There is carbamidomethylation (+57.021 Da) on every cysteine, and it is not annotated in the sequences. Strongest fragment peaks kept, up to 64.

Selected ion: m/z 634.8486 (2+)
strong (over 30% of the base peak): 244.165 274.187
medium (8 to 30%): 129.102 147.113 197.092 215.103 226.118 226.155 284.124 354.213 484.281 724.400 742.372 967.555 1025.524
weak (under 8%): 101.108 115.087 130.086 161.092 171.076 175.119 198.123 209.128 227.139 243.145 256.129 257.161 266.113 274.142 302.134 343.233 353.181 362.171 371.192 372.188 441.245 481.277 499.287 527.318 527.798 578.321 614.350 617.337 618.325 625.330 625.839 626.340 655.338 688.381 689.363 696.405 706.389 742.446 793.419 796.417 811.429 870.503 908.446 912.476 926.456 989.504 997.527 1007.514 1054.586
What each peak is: 147.11 is y1+, 244.17 is y2+, 343.23 is y3+, 527.32 is y5+, 614.35 is y6+, 742.45 is y7+, 870.50 is y8+, 967.56 is y9+, 484.28 is y9++, 1054.59 is y10+, 527.80 is y10++, 578.32 is y11++, 215.10 is b2+, 302.13 is b3+, 655.34 is b6+, 742.37 is b7+, 926.46 is b9+, 1025.52 is b10+, 129.10 is y1-H2O+, 130.09 is y1-NH3+, 226.16 is y2-H2O+, 227.14 is y2-NH3+, 197.09 is b2-H2O+, 284.12 is b3-H2O+, 908.45 is b9-H2O+, 1007.51 is b10-H2O+, 274.14 is a3+, 997.53 is a10+, 625.84 is prec-H2O++, 198.12 is int(PQ-CO), 226.12 is int(PQ), 257.16 is int(QK), 354.21 is int(PQK), 371.19 is int(SPSV), 441.25 is int(SPQK), 625.33 is int(PQKSPS), 101.11 is immonium K, 626.34 is prec-H2O++ M+1
Call: [Acetyl]-ATSPQKSPSVPK
Assignment confidence: almost certain
Modified residues: acetylation on the N-terminus
Chemical formula: C55H93N15O19
Calculated monoisotopic mass: 1267.6772 Da
Error: +4.3 ppm
Share of listed intensity explained: 71%
Neutral mass: 1267.683 Da

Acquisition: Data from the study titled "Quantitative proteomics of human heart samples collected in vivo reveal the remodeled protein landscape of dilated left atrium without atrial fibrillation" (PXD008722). Sample species: Homo sapiens. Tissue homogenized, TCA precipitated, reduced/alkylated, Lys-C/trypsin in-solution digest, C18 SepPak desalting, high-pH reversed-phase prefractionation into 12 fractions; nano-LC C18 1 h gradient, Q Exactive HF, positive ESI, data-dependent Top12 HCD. Sample conditions: material: right atrium biopsy; clinical group: mitral valve regurgitation; fraction: 8. Peptides were produced with trypsin as the protease. Frag. method: HCD.